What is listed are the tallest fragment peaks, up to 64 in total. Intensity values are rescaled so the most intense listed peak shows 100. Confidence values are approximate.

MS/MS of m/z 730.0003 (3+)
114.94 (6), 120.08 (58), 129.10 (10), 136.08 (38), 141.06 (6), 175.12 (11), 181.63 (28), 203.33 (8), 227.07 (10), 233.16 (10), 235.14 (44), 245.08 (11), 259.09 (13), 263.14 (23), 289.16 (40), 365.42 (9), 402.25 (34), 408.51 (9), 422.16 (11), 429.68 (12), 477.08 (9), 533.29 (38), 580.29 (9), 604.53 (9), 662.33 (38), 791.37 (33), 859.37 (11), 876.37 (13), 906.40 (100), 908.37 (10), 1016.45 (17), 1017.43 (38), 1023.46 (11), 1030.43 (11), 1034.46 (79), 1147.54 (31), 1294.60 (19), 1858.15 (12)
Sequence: VYEEANSTFIQDEEMLNR [0.99]
Chemical formula: C93H142N24O35S; Mass error: +0.0 ppm; Bonds covered: 11 of 17; Neutral mass: 2186.979 Da; Stretches of unproven order: V1-Y2, E3-T8
Peak assignments:
ion	m/z
Imm-F	120.08
Imm-Y	136.08
y1	175.12
int(DE-H2O)	227.07
a2	235.14
int(DE)	245.08
int(EE)	259.09
b2	263.14
y2	289.16
y3	402.25
int(YEE)	422.16
y4	533.29
y5	662.33
y6	791.37
b8-H2O	876.37
y7	906.40
y8-H2O	1016.45
y8-NH3	1017.43
y8	1034.46
y9	1147.54
y10	1294.60

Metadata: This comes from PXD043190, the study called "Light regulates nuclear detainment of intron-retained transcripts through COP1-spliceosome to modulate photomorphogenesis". The biological material was derived from Arabidopsis thaliana. Sample details: genotype: DCS2 overexpression (YFP tag); treatment: immunoprecipitation bait DCS2 (YFP tag). Enzyme: trypsin. For these measurements the instrument was Orbitrap Fusion and fragmentation was done by HCD.